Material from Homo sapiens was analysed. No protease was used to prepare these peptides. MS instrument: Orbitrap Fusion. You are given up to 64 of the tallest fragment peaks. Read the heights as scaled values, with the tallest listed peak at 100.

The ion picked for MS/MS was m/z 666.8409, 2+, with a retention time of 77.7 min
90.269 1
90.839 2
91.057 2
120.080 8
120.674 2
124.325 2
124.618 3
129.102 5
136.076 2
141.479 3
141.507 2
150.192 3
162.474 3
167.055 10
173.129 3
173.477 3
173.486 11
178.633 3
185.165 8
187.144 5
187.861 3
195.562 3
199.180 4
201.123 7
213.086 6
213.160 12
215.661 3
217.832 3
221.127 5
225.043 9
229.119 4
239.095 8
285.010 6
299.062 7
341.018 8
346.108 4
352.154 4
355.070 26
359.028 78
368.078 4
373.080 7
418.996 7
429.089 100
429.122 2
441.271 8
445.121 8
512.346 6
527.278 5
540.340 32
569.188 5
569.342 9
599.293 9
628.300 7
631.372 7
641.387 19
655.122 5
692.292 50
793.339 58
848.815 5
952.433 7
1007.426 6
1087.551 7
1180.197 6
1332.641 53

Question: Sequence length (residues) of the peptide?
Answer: Peptide length = 12 residues.

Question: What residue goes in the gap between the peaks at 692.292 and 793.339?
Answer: Delta = 101.047; match: threonine (T) (residue mass 101.048).

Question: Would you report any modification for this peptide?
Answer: Yes, this peptide has oxidation on M11.

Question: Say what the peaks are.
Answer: {"y3": 352.154, "y6": 692.292, "y7": 793.339, "y9": 1007.426, "b2": 213.160, "b4": 441.271, "b5": 540.340, "b6": 641.387, "y2-CH4SO": 201.123, "a2": 185.165, "a5": 512.346}

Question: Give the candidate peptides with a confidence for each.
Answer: VLLDVTPDQSM[+15.9949]V, 99%

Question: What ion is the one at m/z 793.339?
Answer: The peak at m/z 793.339 comes from y7, that is, the last 7 residues (TPDQSMV), charge 1+.

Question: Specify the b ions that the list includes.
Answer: b2, b4, b5 and b6.